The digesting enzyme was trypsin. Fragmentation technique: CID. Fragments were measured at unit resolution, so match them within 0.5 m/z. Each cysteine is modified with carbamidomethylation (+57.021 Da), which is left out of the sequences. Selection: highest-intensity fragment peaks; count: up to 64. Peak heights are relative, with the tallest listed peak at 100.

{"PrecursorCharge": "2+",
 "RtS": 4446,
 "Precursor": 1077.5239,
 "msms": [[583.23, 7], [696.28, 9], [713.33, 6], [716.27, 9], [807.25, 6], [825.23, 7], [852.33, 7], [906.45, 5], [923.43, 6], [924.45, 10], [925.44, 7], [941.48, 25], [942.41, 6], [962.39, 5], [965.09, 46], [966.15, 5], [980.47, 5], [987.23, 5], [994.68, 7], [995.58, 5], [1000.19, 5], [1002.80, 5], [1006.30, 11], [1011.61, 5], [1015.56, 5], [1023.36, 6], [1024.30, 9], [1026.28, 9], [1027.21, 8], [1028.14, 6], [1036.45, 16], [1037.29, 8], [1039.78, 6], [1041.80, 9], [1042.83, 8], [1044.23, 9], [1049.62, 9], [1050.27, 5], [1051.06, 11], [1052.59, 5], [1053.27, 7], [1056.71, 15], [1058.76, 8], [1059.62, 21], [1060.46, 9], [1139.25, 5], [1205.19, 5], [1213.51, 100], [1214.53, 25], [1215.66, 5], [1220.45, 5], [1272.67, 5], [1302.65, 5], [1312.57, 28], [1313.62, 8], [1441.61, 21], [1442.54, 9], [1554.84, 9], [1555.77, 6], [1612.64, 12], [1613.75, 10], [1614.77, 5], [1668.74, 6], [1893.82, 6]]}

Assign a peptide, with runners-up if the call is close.
1. GPAPYNLEVPTYSFLEDNK: confident

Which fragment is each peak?
583.23: b6-NH3
696.28: b7-NH3
713.33: b7
825.23: b8-NH3
852.33: y7
923.43: b9-H2O
924.45: b9-NH3
925.44: b9-NH3 M+1
941.48: b9
942.41: b9 M+1
965.09: y16++
1015.56: y8
1213.51: y10
1214.53: y10 M+1
1302.65: b12
1312.57: y11
1313.62: y11 M+1
1441.61: y12
1442.54: y12 M+1
1554.84: y13
1555.77: y13 M+1
1668.74: y14
1893.82: b17

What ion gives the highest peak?
m/z 1213.51 is y10: the last 10 residues (PTYSFLEDNK), charge 1+.

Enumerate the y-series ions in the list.
y7, y8, y10, y11, y12, y13, y14 and y16.